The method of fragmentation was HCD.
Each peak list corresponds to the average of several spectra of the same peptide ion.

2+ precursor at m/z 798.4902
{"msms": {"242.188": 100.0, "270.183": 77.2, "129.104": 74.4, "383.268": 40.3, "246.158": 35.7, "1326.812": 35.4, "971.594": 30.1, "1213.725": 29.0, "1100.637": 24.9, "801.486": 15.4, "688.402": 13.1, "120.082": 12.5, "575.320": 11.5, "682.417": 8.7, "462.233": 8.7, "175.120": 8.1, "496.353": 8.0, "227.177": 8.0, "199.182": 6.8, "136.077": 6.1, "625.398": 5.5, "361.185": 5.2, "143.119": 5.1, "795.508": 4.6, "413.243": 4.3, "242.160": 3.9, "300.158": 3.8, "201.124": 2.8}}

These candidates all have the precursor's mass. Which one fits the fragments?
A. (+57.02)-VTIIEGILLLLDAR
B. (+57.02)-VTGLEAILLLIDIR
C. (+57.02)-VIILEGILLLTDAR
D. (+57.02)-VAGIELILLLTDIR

C = (+57.02)-VIILEGILLLTDAR. Match counts for b and y ions: 3 for A, 1 for B, 17 for C and 1 for D.

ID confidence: 99%
Peaks accounted for:
| m/z | ion |
|---|---|
| 175.120 | y1 |
| 246.158 | y2 |
| 361.185 | y3 |
| 462.233 | y4 |
| 575.320 | y5 |
| 688.402 | y6 |
| 801.486 | y7 |
| 971.594 | y9 |
| 1100.637 | y10 |
| 1213.725 | y11 |
| 1326.812 | y12 |
| 270.183 | b2 |
| 383.268 | b3 |
| 496.353 | b4 |
| 625.398 | b5 |
| 682.417 | b6 |
| 795.508 | b7 |
| 129.104 | a1 |
| 242.188 | a2 |
| 199.182 | int(II-CO) |
| 227.177 | int(II) |
| 300.158 | int(LEG) |
| 413.243 | int(ILEG) |